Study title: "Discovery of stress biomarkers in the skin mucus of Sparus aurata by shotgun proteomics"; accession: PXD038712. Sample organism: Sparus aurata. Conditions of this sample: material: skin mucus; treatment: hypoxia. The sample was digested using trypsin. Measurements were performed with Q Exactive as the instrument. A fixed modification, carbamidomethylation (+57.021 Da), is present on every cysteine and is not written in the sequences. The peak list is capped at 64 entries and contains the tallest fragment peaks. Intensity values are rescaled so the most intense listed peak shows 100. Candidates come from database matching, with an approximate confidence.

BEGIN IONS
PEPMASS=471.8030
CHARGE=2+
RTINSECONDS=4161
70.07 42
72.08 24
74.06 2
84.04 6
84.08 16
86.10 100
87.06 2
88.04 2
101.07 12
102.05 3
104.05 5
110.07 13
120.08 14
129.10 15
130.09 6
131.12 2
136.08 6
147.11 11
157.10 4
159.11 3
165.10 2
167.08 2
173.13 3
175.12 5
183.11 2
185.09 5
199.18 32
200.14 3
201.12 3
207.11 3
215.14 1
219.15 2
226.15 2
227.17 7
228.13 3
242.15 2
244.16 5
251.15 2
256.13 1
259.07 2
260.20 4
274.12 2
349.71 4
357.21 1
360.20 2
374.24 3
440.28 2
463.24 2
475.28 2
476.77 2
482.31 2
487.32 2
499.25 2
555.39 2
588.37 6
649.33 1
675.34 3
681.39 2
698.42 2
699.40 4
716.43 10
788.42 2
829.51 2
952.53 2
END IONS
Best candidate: LLQTLNLK - confident, 99%
Mods: none; Chemical formula: C43H79N11O12; Monoisotopic mass: 941.5910 Da; Cleavages seen: 7 of 7; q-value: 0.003; Protein: Leucine rich repeat and sterile alpha motif containing 1 (LRSAM1, A0A671V291); Protein positions: 128-135; Residues the ladder does not order: none
Identified fragments:
74.06: imm. T
84.04: imm. Q-NH3
84.08: imm. K-NH3
86.10: imm. L/I
87.06: imm. N
101.07: imm. Q
129.10: y1-H2O
130.09: y1-NH3
147.11: y1
199.18: a2
200.14: int LN-CO
215.14: int TL
227.17: b2
228.13: int LN
242.15: int LQ
244.16: y4²⁺
260.20: y2
349.71: y6-H2O²⁺
357.21: y3-NH3
374.24: y3
487.32: y4
588.37: y5
698.42: y6-H2O
699.40: y6-NH3
716.43: y6
829.51: y7